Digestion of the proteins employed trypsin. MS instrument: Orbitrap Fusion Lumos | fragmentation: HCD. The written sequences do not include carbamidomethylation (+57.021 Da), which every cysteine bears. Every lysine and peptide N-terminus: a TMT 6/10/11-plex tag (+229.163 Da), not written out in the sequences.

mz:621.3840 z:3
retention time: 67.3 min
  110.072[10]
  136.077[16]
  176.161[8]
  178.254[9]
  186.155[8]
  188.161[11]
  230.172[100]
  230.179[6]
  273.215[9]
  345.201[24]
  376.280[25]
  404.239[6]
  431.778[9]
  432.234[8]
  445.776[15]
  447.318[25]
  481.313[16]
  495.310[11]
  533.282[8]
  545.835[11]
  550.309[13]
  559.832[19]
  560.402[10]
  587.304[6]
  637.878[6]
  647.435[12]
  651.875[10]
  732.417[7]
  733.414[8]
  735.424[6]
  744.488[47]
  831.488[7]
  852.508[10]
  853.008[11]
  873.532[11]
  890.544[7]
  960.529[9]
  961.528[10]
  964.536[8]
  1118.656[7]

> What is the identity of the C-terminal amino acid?
K, that is, lysine.

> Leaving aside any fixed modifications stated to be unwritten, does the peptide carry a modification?
No modifications to list.

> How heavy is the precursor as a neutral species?
The m/z less the proton mass (1.00728), all multiplied by 3, is 1861.130 Da.

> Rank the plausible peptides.
  DSTKVEPSLAK (confidence 99%)

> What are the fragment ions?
{"y1 +K": 376.280, "y2 +A": 447.318, "y3 +L": 560.402, "y4 +S": 647.435, "y5 +P": 744.488, "y6 +E": 873.532, "b1 +D": 345.201, "b2 +S": 432.234, "b3 +T": 533.282, "b4 +K": 890.544, "b4^2": 445.776, "b5^2 +V": 495.310, "b6 +E": 1118.656, "b6^2": 559.832, "b8^2 +PS": 651.875, "b10-NH3^2": 735.424, "a2": 404.239, "cleaved tag": 230.172}